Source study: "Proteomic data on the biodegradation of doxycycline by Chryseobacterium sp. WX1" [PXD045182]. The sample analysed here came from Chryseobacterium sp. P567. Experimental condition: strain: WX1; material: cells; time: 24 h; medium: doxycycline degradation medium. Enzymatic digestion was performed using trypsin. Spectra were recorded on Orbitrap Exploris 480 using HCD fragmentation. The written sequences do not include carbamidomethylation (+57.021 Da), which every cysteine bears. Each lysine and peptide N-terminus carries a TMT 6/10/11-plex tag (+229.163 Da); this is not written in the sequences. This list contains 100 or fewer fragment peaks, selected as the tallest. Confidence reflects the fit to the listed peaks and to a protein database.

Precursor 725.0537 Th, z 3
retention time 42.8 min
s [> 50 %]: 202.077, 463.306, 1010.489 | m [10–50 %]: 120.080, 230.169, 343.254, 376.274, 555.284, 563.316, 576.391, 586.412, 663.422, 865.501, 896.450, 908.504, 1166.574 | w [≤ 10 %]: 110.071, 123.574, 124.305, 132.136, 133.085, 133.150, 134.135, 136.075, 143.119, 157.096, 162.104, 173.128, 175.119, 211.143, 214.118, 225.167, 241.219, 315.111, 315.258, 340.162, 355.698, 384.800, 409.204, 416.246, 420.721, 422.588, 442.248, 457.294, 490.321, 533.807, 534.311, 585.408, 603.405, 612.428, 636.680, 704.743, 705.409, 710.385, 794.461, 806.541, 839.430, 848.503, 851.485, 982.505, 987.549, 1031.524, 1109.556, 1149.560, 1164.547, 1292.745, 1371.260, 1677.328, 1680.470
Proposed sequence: WFFEGNVGVGGMSISK, almost certain
Monoisotopic mass: 2172.1443 Da
Bond coverage: 15 of 15
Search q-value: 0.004
Measured neutral mass: 2172.139 Da
Stretches of unproven order: none
What each peak is:
mz,ion
120.08,imm F
157.10,internal VG
214.12,internal NV
230.17,intact tag
376.27,y1
416.25,b1
463.31,y2
563.32,b2
576.39,y3
663.42,y4
710.39,b3
794.46,y5
839.43,b4
851.49,y6
896.45,b5
908.50,y7
1010.49,b6
1109.56,b7
1149.56,b8-NH3
1166.57,b8